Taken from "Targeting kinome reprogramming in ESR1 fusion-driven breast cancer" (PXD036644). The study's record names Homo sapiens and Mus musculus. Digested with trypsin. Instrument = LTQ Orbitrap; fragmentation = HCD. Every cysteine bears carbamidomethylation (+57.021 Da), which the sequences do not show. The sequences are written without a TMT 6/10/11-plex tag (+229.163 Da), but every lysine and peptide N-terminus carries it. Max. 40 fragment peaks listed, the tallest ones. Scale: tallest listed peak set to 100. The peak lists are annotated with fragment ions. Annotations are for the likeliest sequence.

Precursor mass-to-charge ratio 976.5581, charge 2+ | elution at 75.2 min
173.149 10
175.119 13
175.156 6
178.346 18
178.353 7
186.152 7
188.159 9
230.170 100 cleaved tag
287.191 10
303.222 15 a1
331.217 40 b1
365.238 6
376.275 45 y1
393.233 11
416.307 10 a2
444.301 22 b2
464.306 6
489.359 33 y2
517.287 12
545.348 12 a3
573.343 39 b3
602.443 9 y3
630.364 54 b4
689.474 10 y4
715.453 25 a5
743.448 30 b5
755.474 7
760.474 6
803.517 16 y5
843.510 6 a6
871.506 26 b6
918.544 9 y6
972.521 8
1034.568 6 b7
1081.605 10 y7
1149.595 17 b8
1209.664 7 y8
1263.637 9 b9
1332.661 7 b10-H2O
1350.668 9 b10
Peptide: TLEGIQYDNSILK [low]; alternatively TLEGIQYDNSLLK [low]
Mass alone cannot separate the I and L versions.